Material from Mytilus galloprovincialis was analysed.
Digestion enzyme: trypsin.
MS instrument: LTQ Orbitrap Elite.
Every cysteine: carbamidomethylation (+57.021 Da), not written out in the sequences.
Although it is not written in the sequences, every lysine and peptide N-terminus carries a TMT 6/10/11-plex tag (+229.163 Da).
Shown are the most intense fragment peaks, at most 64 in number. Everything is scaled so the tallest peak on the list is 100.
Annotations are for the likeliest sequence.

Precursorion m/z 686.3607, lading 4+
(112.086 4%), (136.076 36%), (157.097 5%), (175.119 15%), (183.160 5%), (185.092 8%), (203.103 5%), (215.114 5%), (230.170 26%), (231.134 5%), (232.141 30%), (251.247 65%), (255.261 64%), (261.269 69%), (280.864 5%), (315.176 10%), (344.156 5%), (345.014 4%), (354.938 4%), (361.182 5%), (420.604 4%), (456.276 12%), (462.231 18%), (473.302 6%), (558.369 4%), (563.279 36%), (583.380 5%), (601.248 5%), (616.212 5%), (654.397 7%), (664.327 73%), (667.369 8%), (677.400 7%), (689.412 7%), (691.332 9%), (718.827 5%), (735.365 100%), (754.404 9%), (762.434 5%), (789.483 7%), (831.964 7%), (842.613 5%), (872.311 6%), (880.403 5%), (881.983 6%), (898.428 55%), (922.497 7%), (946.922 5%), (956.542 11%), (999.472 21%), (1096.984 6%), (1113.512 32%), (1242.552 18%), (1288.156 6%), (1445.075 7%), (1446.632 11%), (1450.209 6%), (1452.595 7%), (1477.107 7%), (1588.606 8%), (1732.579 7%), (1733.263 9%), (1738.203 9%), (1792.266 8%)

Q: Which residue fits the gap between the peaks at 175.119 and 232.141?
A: Between the peaks lies a gap of 57.022, matching glycine (G), for which the residue mass is 57.021.

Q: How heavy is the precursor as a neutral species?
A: By the relation M = (m/z − 1.00728) × 4, M is 2741.414 Da.

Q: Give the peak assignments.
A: 112.086: Imm-R-NH3; 136.076: Imm-Y; 157.097: int. SP-CO; 175.119: y1+; 185.092: int. SP; 203.103: int. TT; 215.114: y2-NH3+; 230.170: cleaved tag; 232.141: y2+; 344.156: y3-NH3+; 361.182: y3+; 456.276: b2-NH3+; 462.231: y4+; 473.302: b2+; 563.279: y5+; 583.380: int. PAKG; 664.327: y6+; 667.369: b4-NH3+; 677.400: b9++; 735.365: y7+; 754.404: b5-NH3+; 880.403: y8-H2O+; 898.428: y8+; 922.497: b7-NH3+; 999.472: y9+; 1113.512: y10+; 1242.552: y11+; 1446.632: y13+

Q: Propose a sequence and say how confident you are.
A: SRPNSPAKGFENTYATTTEGR
Posterior probability: 99%

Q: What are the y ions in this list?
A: y1, y2, y3, y4, y5, y6, y7, y8, y9, y10, y11 and y13.

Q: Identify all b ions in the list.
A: b2 and b9.

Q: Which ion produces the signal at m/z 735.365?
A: The identity of the m/z 735.365 peak is y7+: the last 7 residues (ATTTEGR), charge 1+.